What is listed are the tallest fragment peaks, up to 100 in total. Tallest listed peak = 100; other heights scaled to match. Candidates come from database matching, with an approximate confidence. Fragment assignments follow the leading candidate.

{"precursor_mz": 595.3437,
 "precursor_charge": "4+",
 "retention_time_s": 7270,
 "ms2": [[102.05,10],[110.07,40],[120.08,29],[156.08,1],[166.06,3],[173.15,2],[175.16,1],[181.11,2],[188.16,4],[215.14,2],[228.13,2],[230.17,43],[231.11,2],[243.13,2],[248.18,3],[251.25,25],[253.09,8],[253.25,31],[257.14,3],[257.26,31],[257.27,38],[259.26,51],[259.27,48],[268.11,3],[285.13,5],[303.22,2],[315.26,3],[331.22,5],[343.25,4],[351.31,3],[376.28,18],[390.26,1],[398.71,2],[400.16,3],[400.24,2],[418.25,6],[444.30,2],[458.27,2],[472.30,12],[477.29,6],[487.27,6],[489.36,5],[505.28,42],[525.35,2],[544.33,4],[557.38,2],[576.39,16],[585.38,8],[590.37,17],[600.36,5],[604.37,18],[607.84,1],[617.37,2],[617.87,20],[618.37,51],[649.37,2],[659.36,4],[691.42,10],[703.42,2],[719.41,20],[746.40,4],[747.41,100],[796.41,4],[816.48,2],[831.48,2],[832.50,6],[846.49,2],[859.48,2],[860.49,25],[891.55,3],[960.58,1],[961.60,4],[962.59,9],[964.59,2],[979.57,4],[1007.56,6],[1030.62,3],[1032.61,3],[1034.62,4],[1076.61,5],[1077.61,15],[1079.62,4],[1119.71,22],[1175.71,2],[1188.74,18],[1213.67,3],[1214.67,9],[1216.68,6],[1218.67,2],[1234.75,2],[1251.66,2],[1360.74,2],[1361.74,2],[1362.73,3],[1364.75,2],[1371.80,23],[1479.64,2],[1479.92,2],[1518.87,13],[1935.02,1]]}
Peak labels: y(1) +K[+229.1629] (376.28), y(2) +L (489.36), y(3) +S (576.39), y(4) +D (691.42), y(6) +AK[+229.1629] (1119.71), y(7) +D (1234.75), y(7)^2+ (617.87), y(8) +H (1371.80), y(9) +F (1518.87), y(10)^2+ +I (816.48), b(1) +[+229.1629]-T (331.22), b(2) +S (418.25), b(3) +S (505.28), b(4) +L (618.37), b(5) +E (747.41), b(6) +I (860.49), b(7) +F (1007.56), b(2)-H2O (400.24), b(3)-H2O (487.27), b(4)-H2O (600.36), a(1) (303.22), a(2) (390.26), a(3) (477.29), a(4) (590.37), a(5) (719.41), a(6) (832.50), a(7) (979.57), internal LE-CO (215.14), internal LE (243.13), internal HD (253.09), internal FH-CO (257.14), internal FH (285.13), internal FHD (400.16), internal DAK[+229.1629] (544.33), internal DAK[+229.1629]D (659.36), imm E (102.05), imm H (110.07), imm F (120.08), intact tag (230.17)
Leading candidate: [+229.1629]-TSSLEIFHDAK[+229.1629]DSLK[+229.1629], probability 0.99
Mods: a TMT 6/10/11-plex tag on the N-terminus, a TMT 6/10/11-plex tag on K11 and a TMT 6/10/11-plex tag on K15; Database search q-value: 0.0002

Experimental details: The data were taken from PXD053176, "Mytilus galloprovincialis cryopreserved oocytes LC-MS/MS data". Sample source (organism): Mytilus galloprovincialis. Proteins were proteolysed with trypsin. Mass spectrometer: LTQ Orbitrap Elite.